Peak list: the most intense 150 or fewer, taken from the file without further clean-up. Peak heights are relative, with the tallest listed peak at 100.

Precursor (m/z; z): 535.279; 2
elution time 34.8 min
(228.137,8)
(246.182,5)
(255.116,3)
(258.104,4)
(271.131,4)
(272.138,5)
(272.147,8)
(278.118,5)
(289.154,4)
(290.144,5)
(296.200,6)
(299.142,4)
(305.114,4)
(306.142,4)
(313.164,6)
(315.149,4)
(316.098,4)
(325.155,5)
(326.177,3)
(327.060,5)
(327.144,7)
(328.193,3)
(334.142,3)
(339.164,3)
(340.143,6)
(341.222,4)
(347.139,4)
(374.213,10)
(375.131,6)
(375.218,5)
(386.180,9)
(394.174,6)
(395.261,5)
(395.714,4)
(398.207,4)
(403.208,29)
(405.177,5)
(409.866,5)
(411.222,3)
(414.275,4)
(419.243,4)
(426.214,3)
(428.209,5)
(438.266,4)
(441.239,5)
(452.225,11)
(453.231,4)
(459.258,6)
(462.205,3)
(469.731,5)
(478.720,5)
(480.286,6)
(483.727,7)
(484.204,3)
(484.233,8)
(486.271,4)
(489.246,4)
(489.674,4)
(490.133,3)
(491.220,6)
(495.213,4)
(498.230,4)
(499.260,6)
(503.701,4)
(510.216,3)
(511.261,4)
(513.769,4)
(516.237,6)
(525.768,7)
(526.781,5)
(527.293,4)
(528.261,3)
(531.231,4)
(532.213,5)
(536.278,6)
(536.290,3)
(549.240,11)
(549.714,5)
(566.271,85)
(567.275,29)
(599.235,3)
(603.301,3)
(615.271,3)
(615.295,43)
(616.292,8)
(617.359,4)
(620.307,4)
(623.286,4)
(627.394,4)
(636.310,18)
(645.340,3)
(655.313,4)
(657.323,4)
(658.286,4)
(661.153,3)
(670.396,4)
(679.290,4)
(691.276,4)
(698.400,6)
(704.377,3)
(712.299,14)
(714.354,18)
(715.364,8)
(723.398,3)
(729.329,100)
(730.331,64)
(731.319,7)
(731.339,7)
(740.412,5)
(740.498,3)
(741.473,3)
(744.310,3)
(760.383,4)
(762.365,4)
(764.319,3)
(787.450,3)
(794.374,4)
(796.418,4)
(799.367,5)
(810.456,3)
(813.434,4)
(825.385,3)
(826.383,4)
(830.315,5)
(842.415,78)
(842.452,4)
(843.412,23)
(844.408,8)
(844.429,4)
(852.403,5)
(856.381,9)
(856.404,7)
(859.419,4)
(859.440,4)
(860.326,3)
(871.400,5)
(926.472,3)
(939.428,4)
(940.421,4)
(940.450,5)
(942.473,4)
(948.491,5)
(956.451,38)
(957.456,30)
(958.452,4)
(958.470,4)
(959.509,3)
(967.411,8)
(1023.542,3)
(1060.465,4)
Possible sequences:
#1 INLYYNNR - 0.99
Mods: none
Formula: C48H72N14O14
Calculated monoisotopic mass: 1068.5352 Da
From protein: E3 ubiquitin-protein ligase UBR4 (UBR4, Q5T4S7)
Position in protein: 3590-3597
Specificity: one end was not made by the enzyme
Residues the ladder does not order: N6-R8
Annotation:
  729.329 y5
  566.271 y4
  842.415 y6
  730.331 y5 isotope
  956.451 y7
  957.456 y7 isotope
  403.208 y3
  567.275 y4 isotope
  843.412 y6 isotope
  712.299 y5-NH3
  549.240 y4-NH3
  386.180 y3-NH3
  228.137 b2
  731.339 y5 2nd isotope
  278.118 int YN
  272.138 y2-NH3
  958.452 y7 2nd isotope
  486.271 b4-H2O
  341.222 b3
  939.428 y7-NH3
  825.385 y6-NH3

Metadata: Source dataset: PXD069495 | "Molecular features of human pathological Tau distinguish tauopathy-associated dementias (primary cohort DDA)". The sample under study is from Homo sapiens. Sample details: material: cerebral cortex; clinical group: chronic traumatic encephalopathy; extract: sarkosyl-insoluble fraction. The proteins underwent trypsin digestion. Run on timsTOF Pro.